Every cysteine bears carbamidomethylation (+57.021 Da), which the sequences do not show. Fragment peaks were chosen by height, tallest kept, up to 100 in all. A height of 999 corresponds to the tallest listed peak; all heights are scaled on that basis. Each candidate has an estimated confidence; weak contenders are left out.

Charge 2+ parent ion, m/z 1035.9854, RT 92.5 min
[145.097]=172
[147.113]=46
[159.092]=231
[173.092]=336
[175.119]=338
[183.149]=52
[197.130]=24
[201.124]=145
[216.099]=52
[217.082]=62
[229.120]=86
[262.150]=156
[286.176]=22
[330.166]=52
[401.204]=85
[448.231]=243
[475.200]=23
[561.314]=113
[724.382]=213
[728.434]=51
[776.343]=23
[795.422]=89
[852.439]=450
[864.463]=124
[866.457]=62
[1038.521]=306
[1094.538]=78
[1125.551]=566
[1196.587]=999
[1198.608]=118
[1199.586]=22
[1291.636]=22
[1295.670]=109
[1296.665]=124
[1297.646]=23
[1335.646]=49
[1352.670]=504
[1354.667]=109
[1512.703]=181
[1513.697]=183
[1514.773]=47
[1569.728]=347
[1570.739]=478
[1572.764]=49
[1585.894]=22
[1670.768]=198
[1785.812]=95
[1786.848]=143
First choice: TALDTGCGVASWGAYLWSR (confidence 99%)
Mods: only the fixed ones; Elemental formula: C92H135N25O28S; Calculated monoisotopic mass: 2069.9629 Da; Precursor error: -3.2 ppm; Share of listed intensity explained: 86%; Cleavages seen: 17 of 18; Protein match: Probable methyltransferase PMT2 (At1g26850, B9DFI7); Protein positions: 210-228; Species: Arabidopsis thaliana
What each peak is: y(10) = 1196.587; y(9) = 1125.551; y(12) = 1352.670; y(14) isotope = 1570.739; y(7) = 852.439; y(14) = 1569.728; y(1) = 175.119; b(2) = 173.092; y(8) = 1038.521; y(3) = 448.231; imm W = 159.092; y(5) = 724.382; y(15) = 1670.768; y(13) isotope = 1513.697; y(13) = 1512.703; a(2) = 145.097; y(2) = 262.150; int LD-CO = 201.124; y(11) isotope = 1296.665; y(4) = 561.314; y(11) = 1295.670; y(16) = 1785.812; y(6) = 795.422; int LD = 229.120; b(4) = 401.204; int DT = 217.082; int LDT = 330.166; y(12)-NH3 = 1335.646; b(3) = 286.176

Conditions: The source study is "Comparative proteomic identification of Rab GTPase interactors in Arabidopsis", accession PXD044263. Source species: Arabidopsis thaliana. Recorded for this sample: strain: Col-0; material: roots; treatment: naphthyl acetic acid; dose: 5 µM; time: 3 days after treatment (17 days growth); medium: 0.3x Murashige and Skoog, 1% sucrose, liquid; extract: anti-GFP co-immunoprecipitation of crosslinked microsomes. Proteins were digested with trypsin. Tandem mass spectra were obtained on Q Exactive.